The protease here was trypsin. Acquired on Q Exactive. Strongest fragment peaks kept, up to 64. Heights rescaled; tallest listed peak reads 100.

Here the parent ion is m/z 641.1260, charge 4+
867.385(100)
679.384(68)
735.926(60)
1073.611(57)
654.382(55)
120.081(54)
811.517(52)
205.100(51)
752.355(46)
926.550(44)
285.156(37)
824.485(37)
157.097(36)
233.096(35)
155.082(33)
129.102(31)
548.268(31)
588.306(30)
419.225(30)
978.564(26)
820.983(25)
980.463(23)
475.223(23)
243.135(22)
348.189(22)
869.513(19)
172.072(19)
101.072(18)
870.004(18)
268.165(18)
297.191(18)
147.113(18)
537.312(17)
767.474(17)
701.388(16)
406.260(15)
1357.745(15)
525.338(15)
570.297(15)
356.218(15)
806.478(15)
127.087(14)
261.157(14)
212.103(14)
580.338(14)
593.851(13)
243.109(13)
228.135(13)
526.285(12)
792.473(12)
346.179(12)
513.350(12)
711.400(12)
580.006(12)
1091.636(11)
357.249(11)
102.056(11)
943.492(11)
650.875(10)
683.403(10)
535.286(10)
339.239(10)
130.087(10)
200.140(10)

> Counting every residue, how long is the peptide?
The peptide is 24 residues long.

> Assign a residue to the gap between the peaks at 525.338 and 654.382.
With a residue mass of 129.043, glutamate (E) matches the gap of 129.044.

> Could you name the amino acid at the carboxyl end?
K, that is, lysine.

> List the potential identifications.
{"KPLSVELGPGILGNIFDGIQRPLK": "very strong, 99%"}

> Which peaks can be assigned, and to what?
101.07 immonium Q
102.06 immonium E
120.08 immonium F
127.09 GP-CO internal
129.10 y1-H2O
130.09 y1-NH3
147.11 y1
155.08 GP internal
172.07 GN internal
200.14 NI-CO internal
212.10 GPG internal
228.14 NI internal
243.14 EL internal
268.17 LGP internal
285.16 LGN internal
339.24 b3
357.25 y3
406.26 y7++
513.35 y4
525.34 b5
526.29 PLSVE internal
537.31 y9++
580.01 y16+++
580.34 y16+++ M+1
593.85 y10++
650.88 y11++
654.38 b6
679.38 y12++
735.93 y13++
767.47 b7
792.47 y14++
806.48 b8-H2O
811.52 y7
820.98 y15++
824.49 b8
869.51 y16++
926.55 y8
978.56 b10
1073.61 y9
1091.64 b11
1357.75 y12